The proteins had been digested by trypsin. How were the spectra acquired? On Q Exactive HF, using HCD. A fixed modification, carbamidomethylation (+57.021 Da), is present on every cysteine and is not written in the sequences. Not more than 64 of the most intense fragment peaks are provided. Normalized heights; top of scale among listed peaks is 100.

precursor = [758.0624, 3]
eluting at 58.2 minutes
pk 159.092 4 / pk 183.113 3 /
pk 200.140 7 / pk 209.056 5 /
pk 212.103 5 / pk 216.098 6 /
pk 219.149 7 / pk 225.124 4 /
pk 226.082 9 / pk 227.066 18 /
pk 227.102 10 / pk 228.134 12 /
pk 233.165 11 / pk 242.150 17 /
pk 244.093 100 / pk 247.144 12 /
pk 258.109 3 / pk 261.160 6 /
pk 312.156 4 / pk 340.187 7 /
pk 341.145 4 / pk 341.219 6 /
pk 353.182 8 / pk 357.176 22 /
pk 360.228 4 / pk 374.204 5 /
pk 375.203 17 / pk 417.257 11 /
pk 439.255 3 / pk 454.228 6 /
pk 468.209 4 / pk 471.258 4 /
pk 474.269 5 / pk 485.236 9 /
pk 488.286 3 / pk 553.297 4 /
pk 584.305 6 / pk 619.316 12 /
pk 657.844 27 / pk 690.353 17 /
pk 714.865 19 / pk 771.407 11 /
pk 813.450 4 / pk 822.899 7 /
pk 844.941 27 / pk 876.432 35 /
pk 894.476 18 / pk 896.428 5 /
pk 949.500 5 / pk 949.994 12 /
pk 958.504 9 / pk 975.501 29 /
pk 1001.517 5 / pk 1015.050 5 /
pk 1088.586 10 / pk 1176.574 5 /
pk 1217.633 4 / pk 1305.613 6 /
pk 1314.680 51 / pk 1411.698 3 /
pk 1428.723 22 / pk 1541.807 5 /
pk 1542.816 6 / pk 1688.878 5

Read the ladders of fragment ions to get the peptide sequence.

For the precursor at m/z 758.0624 in charge state 3+, the neutral mass is 2271.165 Da.

y ions, from the C-terminus, starting at water plus a proton (19.018):
y ion 417.257: +398.239 = a gap that this step does not resolve
y ion 619.316: +202.059 = perhaps A + M, or D + S (order unknown)
y ion 690.353: +71.037 = A
y ion 876.432: +186.079 = W
y ion 975.501: +99.069 = V
y ion 1088.586: +113.085 = L/I
y ion 1217.633: +129.047 = E
y ion 1314.680: +97.047 = P
y ion 1428.723: +114.043 = N
y ion 1541.807: +113.084 = L/I
y ion 1688.878: +147.071 = F
End of the y ladder to MH+: 583.29 = a gap that this step does not resolve

b series, N-terminal residue first, counted from a proton (1.007):
b2 244.093: +243.086 = perhaps D + Q, or E + N, or G + W (order unknown)
b3 357.176: +113.083 = L/I
b4 485.236: +128.060 = Q
b5 584.305: +99.069 = V
b ion 958.504: +374.199 = a gap that this step does not resolve

Result: <gap 243.086>LQVFLNPELVWA<gap 202.059><gap 398.239>, incomplete where a mass is shown. Read L as L or I.

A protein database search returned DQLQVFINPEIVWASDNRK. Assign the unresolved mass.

The gap of 243.086 is DQ, calculated 243.086.
The gap of 202.059 is SD, calculated 202.059.
The gap of 398.239 is NRK, calculated 398.239.
The whole peptide comes to 2271.165 Da, against 2271.165 measured.

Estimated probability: 99%
Identified fragments:
  159.092 imm W
  200.140 internal-QV-CO
  212.103 internal-NP
  216.098 a2
  219.149 internal-VF-CO
  226.082 b2-H2O
  227.066 b2-NH3
  227.102 internal-PE
  228.134 internal-QV
  233.165 internal-FI-CO
  242.150 internal-QL
  244.093 b2
  247.144 internal-VF
  261.160 internal-FI
  340.187 internal-PEI
  341.145 internal-NPE
  341.219 internal-LQV
  357.176 b3
  360.228 internal-VFI
  375.203 internal-QVF
  417.257 y3
  439.255 internal-PEIV
  454.228 internal-INPE
  468.209 b4-NH3
  474.269 internal-VFIN
  485.236 b4
  488.286 internal-LQVF
  584.305 b5
  619.316 y5
  657.844 y11^2+
  690.353 y6
  714.865 y12^2+
  771.407 y13^2+
  844.941 y14^2+
  876.432 y7
  894.476 y15^2+
  949.500 y16-H2O^2+
  949.994 y16-NH3^2+
  958.504 b8
  975.501 y8
  1015.050 y17^2+
  1088.586 y9
  1217.633 y10
  1314.680 y11
  1411.698 y12-NH3
  1428.723 y12
  1541.807 y13
  1542.816 y13 13C
  1688.878 y14